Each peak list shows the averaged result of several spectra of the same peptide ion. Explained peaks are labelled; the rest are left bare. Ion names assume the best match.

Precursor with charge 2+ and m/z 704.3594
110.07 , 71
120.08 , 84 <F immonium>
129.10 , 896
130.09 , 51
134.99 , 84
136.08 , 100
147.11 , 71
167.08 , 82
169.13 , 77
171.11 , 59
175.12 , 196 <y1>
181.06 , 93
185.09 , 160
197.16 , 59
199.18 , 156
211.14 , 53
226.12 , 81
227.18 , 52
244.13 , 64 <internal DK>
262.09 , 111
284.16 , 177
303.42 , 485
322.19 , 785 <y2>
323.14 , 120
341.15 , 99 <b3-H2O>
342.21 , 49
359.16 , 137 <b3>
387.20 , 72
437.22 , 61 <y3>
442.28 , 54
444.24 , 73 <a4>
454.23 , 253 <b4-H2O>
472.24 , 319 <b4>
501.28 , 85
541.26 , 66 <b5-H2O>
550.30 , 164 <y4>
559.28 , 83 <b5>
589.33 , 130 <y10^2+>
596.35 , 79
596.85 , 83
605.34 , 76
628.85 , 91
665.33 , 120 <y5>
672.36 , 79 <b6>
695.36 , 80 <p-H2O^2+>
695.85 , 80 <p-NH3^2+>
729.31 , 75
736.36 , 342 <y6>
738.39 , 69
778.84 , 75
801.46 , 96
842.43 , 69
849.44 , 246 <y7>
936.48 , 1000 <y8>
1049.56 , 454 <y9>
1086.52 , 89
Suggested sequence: DDKLSLADIDFR
How sure: high, 99%
Molecular formula: C61H98N16O22 | Theoretical neutral mass: 1406.7042 Da | Bond coverage: 10 of 11

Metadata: Derived from Escherichia coli. Acquired with HCD fragmentation.